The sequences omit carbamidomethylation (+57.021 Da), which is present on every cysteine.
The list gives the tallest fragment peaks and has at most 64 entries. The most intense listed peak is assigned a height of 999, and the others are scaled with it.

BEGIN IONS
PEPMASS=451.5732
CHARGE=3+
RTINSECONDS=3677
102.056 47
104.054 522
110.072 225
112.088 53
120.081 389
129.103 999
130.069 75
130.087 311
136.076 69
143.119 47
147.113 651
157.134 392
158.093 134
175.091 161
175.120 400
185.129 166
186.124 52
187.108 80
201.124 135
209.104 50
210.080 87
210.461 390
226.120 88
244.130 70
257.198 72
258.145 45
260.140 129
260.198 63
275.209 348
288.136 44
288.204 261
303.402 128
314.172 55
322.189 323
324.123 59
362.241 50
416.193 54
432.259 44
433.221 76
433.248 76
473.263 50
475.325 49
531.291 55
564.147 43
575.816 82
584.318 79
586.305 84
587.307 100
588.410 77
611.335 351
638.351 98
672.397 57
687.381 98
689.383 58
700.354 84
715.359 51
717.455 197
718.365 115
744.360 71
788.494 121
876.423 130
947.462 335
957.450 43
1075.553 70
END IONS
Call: MANRLETFDKK (high)
PTMs: none
Matched intensity: 43%
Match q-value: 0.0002
Protein: glutaryl-CoA dehydrogenase (ETF) (152078_at, Q9VMC6)
Taxon: Drosophila melanogaster
Explained peaks: 102.056 (imm. E), 104.054 (imm. M), 112.088 (imm. R-17), 120.081 (imm. F), 129.103 (y1-18), 130.087 (y1-17), 147.113 (y1), 175.091 (a2), 187.108 (y3-17^2), 257.198 (y2-18), 275.209 (y2), 575.816 (y9^2), 611.335 (y10^2), 638.351 (y5), 715.359 (b6)

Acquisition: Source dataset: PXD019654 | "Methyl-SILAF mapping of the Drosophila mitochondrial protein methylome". Sample: Drosophila melanogaster. The study maps mitochondrial protein methylation in Drosophila larvae using stable isotope labelling of amino acids in flies (methyl-SILAF) on holidic food. These runs appear to test whether folate species contribute methyl groups to proteins: larvae were fed heavy-labelled serine and total lysates were compared with a background run. Cleaved with trypsin. The fragmentation method was HCD.